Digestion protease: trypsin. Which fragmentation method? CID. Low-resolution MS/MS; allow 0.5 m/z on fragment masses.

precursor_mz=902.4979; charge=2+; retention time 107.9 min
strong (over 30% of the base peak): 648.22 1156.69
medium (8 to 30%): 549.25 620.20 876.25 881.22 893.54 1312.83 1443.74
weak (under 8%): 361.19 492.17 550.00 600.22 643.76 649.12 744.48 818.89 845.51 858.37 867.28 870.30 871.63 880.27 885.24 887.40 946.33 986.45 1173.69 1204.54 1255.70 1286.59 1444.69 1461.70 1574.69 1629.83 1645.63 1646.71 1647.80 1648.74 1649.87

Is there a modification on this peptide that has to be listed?
Modified: yes (a TMT 6/10/11-plex tag on the N-terminus and carbamidomethylation on C8).

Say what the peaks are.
{"y8": 946.33, "y10": 1156.69, "y11": 1255.70, "y12": 1312.83, "y13": 1443.74, "b1": 361.19, "b2": 492.17, "b3": 549.25, "b4": 648.22, "b6": 858.37, "b7": 986.45, "b13": 1629.83, "b10-H2O": 1286.59, "a4": 620.20, "prec-H2O^2": 893.54, "b4 M+1": 649.12, "y13 M+1": 1444.69}

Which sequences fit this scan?
[TMT6plex]-MMGVPLQC[Carbamidomethyl]SALLVR
Certainty: firm, 99%